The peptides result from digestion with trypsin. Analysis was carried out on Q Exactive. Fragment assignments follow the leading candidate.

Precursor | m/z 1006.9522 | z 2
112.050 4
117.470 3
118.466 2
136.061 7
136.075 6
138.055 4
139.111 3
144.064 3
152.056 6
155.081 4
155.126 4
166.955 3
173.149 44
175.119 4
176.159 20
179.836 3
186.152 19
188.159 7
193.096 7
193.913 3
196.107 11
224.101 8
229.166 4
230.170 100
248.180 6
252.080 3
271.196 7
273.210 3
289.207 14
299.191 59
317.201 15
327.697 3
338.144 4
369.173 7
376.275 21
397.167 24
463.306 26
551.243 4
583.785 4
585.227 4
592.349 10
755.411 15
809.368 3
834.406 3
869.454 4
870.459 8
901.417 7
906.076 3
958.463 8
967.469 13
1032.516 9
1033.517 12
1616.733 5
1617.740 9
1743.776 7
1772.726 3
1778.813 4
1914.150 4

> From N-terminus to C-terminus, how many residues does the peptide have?
Number of residues: 15.

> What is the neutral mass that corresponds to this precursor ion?
2011.890 Da, calculated as (m/z − 1.00728) × 2.

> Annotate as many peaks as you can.
ion	m/z
y1 +K(tmt)	376.275
y2 +S	463.306
y3 +E	592.349
y4 +Y	755.411
y5 +N	869.454
y6 +Y	1032.516
y14	1616.733
b1 +(tmt)-S(ph)	397.167
b3 +PG	551.243
a1	369.173
Y immonium	136.075
tag ion	230.170
y14 M+1	1617.740

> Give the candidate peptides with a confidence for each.
  (tmt)-S(ph)PGGGGGSDYNYESK(tmt) - very strong, 99%

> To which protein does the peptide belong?
Interleukin enhancer-binding factor 3 (ILF3, Q12906), residues 792 to 806.